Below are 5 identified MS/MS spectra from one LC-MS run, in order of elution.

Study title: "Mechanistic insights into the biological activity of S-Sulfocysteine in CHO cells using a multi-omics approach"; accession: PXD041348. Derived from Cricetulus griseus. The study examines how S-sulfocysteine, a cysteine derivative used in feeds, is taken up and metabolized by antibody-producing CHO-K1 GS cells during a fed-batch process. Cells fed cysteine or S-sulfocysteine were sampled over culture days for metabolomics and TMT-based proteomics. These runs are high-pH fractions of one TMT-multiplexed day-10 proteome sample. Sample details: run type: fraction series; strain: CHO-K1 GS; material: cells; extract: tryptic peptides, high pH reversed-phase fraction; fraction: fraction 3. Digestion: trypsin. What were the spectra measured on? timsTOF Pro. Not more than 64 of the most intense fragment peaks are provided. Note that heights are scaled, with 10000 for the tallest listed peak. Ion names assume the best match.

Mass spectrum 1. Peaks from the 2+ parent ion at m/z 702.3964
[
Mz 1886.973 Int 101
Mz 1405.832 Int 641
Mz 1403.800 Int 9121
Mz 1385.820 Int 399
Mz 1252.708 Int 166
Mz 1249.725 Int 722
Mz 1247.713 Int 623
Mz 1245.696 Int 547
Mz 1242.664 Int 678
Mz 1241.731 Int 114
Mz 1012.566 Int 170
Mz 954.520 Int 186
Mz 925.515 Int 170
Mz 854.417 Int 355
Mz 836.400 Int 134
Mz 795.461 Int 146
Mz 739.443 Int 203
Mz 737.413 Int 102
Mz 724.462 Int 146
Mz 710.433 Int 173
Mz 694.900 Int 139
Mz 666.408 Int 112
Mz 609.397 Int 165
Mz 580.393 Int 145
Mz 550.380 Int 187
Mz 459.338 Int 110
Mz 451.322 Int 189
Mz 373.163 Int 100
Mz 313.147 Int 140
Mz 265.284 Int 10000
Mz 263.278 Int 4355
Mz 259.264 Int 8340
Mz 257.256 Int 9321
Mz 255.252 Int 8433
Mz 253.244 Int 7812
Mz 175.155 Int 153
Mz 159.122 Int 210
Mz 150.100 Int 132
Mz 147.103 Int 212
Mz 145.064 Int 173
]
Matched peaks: 451.32 (y1), 550.38 (y2), 724.46 (y4), 925.52 (y7), 1012.57 (y8), 854.42 (b7), 836.40 (b7-H2O), 1403.80 (parent)
Best hit: (tmtpro)-SSGGSSSVK(tmtpro)
Probability: 90%
Precursor mass error: -9.3 ppm
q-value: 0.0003
Order not shown by the fragments: G3-S5

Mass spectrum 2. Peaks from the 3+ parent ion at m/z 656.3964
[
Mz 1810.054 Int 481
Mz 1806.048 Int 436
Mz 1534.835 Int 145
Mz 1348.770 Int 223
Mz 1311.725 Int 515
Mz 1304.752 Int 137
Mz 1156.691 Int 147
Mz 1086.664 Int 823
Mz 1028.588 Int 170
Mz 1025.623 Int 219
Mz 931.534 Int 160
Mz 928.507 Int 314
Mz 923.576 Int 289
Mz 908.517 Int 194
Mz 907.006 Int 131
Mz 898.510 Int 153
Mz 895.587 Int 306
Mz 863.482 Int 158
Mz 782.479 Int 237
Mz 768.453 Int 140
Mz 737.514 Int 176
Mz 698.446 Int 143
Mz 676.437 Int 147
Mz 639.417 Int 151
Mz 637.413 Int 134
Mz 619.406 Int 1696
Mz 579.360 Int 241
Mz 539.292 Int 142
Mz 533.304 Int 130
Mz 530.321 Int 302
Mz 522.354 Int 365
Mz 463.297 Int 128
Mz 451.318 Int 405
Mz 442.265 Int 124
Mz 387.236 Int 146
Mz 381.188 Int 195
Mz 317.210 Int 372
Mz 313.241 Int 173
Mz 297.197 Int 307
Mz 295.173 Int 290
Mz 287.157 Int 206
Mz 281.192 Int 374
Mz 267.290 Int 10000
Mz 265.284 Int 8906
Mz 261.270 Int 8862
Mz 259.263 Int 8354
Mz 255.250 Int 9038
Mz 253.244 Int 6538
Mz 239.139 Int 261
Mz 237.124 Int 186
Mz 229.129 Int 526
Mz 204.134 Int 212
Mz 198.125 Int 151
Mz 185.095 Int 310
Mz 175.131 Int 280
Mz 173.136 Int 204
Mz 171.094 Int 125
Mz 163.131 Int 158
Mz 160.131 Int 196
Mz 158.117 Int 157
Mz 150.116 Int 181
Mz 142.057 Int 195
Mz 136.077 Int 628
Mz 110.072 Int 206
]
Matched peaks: 451.32 (y1), 522.35 (y2), 619.41 (y3), 737.51 (b1), 923.58 (b3), 1348.77 (b6), 895.59 (a3), 136.08 (immonium Y)
Best hit: (tmtpro)-K(tmtpro)GEYVYPAK(tmtpro)
Probability: 90%
Precursor mass error: -1.8 ppm
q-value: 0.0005
Order not shown by the fragments: G2-E3, Y4-Y6

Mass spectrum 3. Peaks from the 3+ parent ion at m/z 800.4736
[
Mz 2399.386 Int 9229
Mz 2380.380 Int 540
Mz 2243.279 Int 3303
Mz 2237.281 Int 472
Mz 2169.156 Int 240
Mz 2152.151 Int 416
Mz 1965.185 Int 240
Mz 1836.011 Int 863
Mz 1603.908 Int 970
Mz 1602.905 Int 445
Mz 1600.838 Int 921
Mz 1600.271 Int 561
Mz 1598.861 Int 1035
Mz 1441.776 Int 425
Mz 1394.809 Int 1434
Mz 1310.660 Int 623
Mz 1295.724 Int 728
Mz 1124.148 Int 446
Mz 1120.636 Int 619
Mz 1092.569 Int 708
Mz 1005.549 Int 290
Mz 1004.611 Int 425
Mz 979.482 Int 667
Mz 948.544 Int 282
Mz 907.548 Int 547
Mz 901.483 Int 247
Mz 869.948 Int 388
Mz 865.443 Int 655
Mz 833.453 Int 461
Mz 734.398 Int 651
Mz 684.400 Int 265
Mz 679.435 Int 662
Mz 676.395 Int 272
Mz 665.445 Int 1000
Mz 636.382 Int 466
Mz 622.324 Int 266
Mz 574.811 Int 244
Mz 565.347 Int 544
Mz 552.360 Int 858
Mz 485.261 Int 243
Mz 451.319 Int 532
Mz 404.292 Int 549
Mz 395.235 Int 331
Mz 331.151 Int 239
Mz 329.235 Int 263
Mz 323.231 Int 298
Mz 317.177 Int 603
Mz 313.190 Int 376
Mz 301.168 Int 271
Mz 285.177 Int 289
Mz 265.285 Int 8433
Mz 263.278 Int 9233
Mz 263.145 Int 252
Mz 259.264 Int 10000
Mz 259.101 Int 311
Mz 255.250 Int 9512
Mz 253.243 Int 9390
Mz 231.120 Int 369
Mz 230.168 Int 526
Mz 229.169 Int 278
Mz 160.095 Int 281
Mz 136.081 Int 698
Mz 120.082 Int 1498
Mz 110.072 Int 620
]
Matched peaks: 451.32 (y1), 679.44 (y3), 907.55 (y5), 1004.61 (y6), 622.32 (b3), 1836.01 (b11), 1603.91 (b9-H2O)
Best hit: (tmtpro)-MEGEIK(tmtpro)VPEVDIK(tmtpro)
Probability: 90%
Precursor mass error: +1.1 ppm
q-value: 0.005
Taxon: Cricetulus griseus
Order not shown by the fragments: M1-G3, E4-V7, E9-V10

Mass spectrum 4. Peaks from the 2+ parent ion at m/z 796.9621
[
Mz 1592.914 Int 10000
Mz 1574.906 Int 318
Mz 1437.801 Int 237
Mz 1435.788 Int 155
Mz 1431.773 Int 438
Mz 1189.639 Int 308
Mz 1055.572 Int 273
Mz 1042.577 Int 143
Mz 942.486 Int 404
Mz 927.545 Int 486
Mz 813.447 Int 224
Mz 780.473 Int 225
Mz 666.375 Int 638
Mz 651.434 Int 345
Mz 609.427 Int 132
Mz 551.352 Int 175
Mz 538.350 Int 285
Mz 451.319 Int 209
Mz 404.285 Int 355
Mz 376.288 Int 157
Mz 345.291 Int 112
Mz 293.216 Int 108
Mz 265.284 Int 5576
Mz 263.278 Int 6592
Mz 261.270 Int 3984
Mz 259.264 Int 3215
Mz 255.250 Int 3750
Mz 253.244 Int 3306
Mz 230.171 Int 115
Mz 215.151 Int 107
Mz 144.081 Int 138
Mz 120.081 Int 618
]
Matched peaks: 451.32 (y1), 538.35 (y2), 651.43 (y3), 780.47 (y4), 927.55 (y5), 1042.58 (y6), 1189.64 (y7), 404.29 (b1), 551.35 (b2), 666.38 (b3), 813.45 (b4), 942.49 (b5), 1055.57 (b6), 376.29 (a1), 1592.91 (parent), 120.08 (immonium F)
Best hit: (tmtpro)-VFDFELSK(tmtpro)
Probability: 90%
Precursor mass error: -0.7 ppm
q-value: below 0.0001
Taxon: Cricetulus griseus
Order not shown by the fragments: none

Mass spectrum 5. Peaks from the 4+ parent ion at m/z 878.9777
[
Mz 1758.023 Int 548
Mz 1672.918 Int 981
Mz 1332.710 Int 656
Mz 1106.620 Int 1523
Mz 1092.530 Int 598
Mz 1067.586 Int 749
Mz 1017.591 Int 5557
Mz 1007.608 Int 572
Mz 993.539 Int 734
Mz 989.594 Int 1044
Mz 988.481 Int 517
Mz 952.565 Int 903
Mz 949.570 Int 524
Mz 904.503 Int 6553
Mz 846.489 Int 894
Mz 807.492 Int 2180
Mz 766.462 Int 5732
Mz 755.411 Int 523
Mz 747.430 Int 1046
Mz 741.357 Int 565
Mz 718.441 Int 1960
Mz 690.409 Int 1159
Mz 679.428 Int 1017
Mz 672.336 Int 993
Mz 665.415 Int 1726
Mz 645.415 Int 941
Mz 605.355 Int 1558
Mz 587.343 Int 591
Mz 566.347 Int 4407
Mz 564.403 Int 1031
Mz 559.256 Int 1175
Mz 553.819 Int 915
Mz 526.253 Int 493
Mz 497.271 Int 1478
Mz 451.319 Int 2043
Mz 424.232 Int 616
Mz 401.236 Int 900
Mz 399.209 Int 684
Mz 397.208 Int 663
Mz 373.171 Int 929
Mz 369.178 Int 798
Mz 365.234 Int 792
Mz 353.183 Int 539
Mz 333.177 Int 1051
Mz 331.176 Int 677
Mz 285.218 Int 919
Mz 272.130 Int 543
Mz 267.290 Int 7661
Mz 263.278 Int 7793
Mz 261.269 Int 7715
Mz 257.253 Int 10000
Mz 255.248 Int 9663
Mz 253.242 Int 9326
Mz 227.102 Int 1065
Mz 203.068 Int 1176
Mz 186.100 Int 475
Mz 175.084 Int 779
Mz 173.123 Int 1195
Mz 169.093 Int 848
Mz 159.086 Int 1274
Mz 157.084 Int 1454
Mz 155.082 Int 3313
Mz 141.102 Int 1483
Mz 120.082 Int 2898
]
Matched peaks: 451.32 (y1), 566.35 (y2), 665.42 (y3), 766.46 (y4), 952.57 (y6), 1067.59 (y7), 605.36 (b3), 718.44 (b4), 904.50 (b6), 1017.59 (b7), 587.34 (b3-H2O), 989.59 (a7), 373.17 (int(TPSS)), 397.21 (int(EGLP)), 672.34 (int(PGFQEL)), 120.08 (immonium F)
Best hit: (tmtpro)-AQTLEGLPGFQELSQTPSSAVDSVTVDK(tmtpro)
Probability: 90%
Precursor mass error: +7.8 ppm
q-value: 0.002
Order not shown by the fragments: A1-T3, E5-G6, P8-V21, S23-V24
Another precursor seems to contribute: (tmtpro)-TGQVGVM(ox)LPEVQLPEGELPAQAAAGADLK(tmtpro), charge 4, m/z 879.23; its peaks: 564.40 (y2), 679.43 (y3), 690.41 (b4), 747.43 (b5), 807.49 (y5), 993.54 (b7), 1106.62 (b8), 1332.71 (b10), 1672.92 (b13)